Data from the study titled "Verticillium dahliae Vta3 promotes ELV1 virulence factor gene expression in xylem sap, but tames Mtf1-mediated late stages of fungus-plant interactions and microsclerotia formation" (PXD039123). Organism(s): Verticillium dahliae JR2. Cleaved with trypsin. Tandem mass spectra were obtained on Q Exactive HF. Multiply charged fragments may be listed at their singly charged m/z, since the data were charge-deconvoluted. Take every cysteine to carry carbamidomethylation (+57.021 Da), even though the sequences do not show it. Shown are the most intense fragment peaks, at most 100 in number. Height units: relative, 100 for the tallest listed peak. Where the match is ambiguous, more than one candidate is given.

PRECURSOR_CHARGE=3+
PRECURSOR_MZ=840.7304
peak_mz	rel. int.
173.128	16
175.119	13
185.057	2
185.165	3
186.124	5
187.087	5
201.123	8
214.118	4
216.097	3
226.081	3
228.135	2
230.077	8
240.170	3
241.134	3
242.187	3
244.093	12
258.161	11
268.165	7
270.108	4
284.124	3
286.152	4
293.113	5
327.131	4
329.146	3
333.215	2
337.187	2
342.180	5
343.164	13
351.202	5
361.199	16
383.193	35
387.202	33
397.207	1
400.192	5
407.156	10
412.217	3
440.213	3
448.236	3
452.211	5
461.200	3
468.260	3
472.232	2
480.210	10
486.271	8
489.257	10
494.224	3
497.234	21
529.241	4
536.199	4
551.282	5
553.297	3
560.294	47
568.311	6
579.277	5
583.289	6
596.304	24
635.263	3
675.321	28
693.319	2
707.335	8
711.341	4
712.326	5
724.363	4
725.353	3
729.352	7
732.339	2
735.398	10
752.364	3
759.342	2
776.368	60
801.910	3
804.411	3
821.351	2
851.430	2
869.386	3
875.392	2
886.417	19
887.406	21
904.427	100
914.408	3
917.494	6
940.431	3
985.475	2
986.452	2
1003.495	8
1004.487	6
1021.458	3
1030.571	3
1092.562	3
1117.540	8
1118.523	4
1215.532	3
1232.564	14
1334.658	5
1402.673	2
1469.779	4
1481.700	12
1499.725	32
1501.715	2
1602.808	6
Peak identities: 175.119: y1 +R, 361.199: y2 +W, 489.257: y3 +Q, 560.294: y4 +A, 675.321: y5 +D, 776.368: y6 +T, 904.427: y7 +Q, 1003.495: y8 +V, 1117.540: y9 +N, 1232.564: y10 +D, 1402.673: y12 +GL, 1499.725: y13 +P, 201.123: b2 +SL, 387.202: b3 +W, 486.271: b4 +V, 729.352: b6 +NE, 1021.458: b8 +YE, 1118.523: b9 +P, 472.232: y3-NH3, 759.342: y6-NH3, 886.417: y7-H2O, 887.406: y7-NH3, 1215.532: y10-NH3, 693.319: y12-NH3^2+, 1481.700: y13-H2O, 468.260: b4-H2O, 583.289: b5-NH3, 711.341: b6-H2O, 712.326: b6-NH3, 875.392: b7-NH3, 173.128: a2, 186.124: internal VN-CO, 214.118: internal VN, 216.097: internal NE-CO, 226.081: internal NE-H2O, 228.135: internal VQ, 230.077: internal DN, 244.093: internal NE, 258.161: internal WV-CO, 268.165: internal PGL, 284.124: internal EPG, 286.152: internal WV, 293.113: internal EY, 329.146: internal DNV, 342.180: internal NVQ, 343.164: internal VNE, 383.193: internal PGLD, 397.207: internal EPGL, 407.156: internal NEY, 497.234: internal PGLDN, 529.241: internal WVNE, 536.199: internal NEYE, 596.304: internal PGLDNV
Interpretation: SLWVNEYEPGLDNVQTDAQWR (secure)
PTMs: none
Molecular formula: C112H162N30O37
Precursor mass error: -0.9 ppm
Intensity explained: 79%
Cleavages seen: 16 of 20
Observed mass: 2519.169 Da
Stretches of unproven order: S1-L2, N5-E6, Y7-E8, G10-L11